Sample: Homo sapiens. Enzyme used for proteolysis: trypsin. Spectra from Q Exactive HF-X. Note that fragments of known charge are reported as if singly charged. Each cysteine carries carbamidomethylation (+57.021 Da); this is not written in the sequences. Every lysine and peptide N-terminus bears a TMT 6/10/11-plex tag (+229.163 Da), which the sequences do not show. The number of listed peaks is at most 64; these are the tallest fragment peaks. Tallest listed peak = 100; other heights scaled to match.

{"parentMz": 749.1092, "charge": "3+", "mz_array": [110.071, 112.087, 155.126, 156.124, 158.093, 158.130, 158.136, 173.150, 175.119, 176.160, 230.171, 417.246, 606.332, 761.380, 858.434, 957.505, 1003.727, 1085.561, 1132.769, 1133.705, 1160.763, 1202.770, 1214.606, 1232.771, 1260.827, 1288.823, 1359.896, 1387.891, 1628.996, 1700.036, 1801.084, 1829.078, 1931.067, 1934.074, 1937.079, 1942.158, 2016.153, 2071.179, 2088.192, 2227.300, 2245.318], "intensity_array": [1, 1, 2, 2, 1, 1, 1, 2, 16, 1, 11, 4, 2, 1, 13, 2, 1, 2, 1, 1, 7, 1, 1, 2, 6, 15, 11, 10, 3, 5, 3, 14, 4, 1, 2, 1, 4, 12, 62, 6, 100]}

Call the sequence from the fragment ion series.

Precursor at m/z 749.1092 and 3+, hence neutral mass 2244.306 Da.

With water plus a proton (19.018) as the starting point, the y ladder from the C-terminus reads:
y1 175.119: +156.101 = R
y3 417.246: +242.127 = maybe E + L/I; order not shown
y? 761.380: +344.134 = a gap (residues unknown)
y? 858.434: +97.054 = P
y? 957.505: +99.071 = V
y? 1085.561: +128.056 = Q
y? 1214.606: +129.045 = E
The gap from the last y ion to the whole peptide (MH+) is 1030.71, which corresponds to a gap (residues unknown)

b series, read from the N-terminus, starting from a proton (1.007):
b? 1160.763: +1159.756 = a gap (residues unknown)
b? 1288.823: +128.060 = Q
b? 1387.891: +99.068 = V
b? 1628.996: +241.105 = a gap (residues unknown)
b? 1700.036: +71.040 = A
b? 1829.078: +129.042 = E
b? 1942.158: +113.080 = L/I
The whole peptide (MH+ - H2O) lies 285.14 above the last b ion, matching maybe E + R, or V + W; order not shown

Between the cleavages of b 1628.996 and y 761.380, by the precursor mass: 144.06 = maybe G + S; order not shown
Between the cleavages of b 1942.158 and y 175.119, by the precursor mass: 129.04 = E

Putting the steps together: [1030.71 Da]EQVP[144.06 Da]AELER. This is not a full sequence. Leu and Ile weigh the same, so both are written L.

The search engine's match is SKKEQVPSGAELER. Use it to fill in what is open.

1030.71: [+229.1629]-SK[+229.1629]K[+229.1629], 1030.711 by calculation
144.06: SG, 144.053 by calculation
The whole peptide comes to 2244.305 Da, against 2244.306 measured.

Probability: 99%
Ions assigned: 112.087 imm. R-NH3, 158.093 y1-NH3, 175.119 y1, 230.171 whole tag, 417.246 y3, 761.380 y7, 858.434 y8, 957.505 y9, 1003.727 a3, 1085.561 y10, 1132.769 a4, 1160.763 b4, 1214.606 y11, 1260.827 a5, 1288.823 b5, 1359.896 a6, 1387.891 b6, 1628.996 b9, 1700.036 b10, 1801.084 a11, 1829.078 b11, 1942.158 b12, 2245.318 prec